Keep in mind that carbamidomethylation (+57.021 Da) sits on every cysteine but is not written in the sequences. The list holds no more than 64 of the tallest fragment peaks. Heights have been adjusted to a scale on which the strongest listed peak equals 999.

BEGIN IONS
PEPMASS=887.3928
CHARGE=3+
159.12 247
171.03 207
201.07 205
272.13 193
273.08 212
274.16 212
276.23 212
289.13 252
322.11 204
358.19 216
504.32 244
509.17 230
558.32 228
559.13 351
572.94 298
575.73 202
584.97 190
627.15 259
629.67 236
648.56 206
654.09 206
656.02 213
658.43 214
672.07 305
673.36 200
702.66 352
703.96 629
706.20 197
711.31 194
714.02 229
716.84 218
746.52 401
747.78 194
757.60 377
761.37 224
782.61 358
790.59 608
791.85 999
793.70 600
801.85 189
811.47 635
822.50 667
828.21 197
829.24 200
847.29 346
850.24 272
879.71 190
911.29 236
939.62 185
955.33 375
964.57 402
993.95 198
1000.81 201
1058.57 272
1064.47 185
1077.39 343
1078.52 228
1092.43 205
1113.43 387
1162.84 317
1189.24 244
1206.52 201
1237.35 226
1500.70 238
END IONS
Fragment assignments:
- 289.13: y3 +GGR
- 558.32: y6 +PGD
- 847.29: y9 +STT
- 1077.39: y11 +ET
- 1206.52: y12 +E
- 672.07: y13++ +H
- 911.29: y18++
- 1113.43: y21++ +FAW
- 273.08: b3 +TNG
- 654.09: b6 +YFA
- 272.13: y3-NH3
- 829.24: y17++ or y9-H2O
- 159.12: Imm-W
- 1078.52: y11 M+1
Call: TNGYFAWYLGGSHEETSTTPGDGGR [probable]
Modifications: none | Formula: C116H162N32O41 | Precursor mass error: -0.4 ppm | Protein: Phage Tail Collar (Tery_1091, Q116W7)

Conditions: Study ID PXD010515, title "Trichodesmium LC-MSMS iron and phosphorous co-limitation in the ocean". Material from Trichodesmium erythraeum IMS101 was analysed. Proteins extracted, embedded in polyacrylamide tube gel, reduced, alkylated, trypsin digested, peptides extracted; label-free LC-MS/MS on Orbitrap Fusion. Sample conditions: strain: IMS101. The peptides come from proteins digested with trypsin. Instrument | Orbitrap Fusion. Fragment m/z values are accurate only to about 0.5.